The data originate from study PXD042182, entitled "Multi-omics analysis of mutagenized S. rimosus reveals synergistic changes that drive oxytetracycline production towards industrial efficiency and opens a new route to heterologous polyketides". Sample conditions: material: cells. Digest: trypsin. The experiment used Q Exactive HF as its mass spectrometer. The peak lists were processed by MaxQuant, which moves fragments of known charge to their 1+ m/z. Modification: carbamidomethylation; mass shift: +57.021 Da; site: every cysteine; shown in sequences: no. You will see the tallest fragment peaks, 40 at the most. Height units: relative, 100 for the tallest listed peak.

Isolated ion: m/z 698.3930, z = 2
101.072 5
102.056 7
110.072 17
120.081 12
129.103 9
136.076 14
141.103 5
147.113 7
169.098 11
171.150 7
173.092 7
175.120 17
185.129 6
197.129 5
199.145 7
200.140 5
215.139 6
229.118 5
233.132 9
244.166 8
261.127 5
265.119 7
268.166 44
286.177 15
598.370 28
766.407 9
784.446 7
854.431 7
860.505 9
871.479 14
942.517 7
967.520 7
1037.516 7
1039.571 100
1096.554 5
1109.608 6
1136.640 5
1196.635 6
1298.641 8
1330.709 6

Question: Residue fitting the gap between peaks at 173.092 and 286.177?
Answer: Here the gap is 113.085, a match for leucine or isoleucine (L/I) with its residue mass of 113.084.

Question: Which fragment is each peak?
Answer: y1+ +R (175.12); y6+ (598.37); y7+ +W (784.45); y8+ +S (871.48); y9+ +A (942.52); y10+ +P (1039.57); b2+ +AT (173.09); b3+ +L (286.18); b3-H2O+ (268.17); AP-CO internal (141.10); AP internal (169.10); LA internal (185.13); TL-H2O internal (197.13); TL internal (215.14)

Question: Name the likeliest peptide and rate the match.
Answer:
#1 ATLAPASWPAALAR | 0.99

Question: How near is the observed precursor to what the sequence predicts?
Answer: Calc. m/z 698.3908, error +3.2 ppm.

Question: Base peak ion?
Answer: m/z 1039.571 is y10+: the last 10 residues (PASWPAALAR), charge 1+.